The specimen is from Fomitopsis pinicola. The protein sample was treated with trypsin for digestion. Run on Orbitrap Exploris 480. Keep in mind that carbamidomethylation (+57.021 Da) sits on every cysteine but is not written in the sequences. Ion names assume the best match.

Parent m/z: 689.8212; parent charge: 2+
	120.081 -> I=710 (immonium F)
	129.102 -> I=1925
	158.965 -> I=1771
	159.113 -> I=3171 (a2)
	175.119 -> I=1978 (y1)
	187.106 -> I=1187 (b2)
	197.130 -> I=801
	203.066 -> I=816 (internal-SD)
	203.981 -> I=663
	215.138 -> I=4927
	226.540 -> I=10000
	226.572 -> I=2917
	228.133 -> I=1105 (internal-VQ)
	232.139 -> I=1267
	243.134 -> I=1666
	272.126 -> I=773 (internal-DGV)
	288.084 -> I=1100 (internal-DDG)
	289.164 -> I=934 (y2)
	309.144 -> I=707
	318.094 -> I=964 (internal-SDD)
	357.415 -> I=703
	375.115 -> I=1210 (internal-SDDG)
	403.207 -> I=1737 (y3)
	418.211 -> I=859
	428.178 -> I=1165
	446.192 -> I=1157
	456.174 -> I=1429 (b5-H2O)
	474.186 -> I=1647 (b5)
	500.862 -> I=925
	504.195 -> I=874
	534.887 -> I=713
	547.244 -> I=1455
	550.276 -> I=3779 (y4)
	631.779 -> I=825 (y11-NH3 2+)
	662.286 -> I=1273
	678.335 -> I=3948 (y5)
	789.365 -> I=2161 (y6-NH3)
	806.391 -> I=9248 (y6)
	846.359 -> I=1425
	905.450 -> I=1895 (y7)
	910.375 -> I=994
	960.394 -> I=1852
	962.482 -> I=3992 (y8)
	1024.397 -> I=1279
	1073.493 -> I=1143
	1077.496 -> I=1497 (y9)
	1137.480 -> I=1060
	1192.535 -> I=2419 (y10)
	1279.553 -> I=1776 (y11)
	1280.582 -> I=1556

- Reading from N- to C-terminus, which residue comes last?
  Arginine (R).

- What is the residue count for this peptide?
  Its length is 12 residues.

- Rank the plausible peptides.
  VSDDGVQQFNNR
Estimated confidence: confident

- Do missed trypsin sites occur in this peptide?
  Missed cleavages: none.

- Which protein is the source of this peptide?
  MPN domain-containing protein (FOMPIDRAFT_1051464, S8DZL4, Fomitopsis schrenkii), residues 1234 to 1245.

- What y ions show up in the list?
  y1, y2, y3, y4, y5, y6, y7, y8, y9, y10 and y11.

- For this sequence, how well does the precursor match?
  Calculated m/z: 689.8209; error: +0.4 ppm.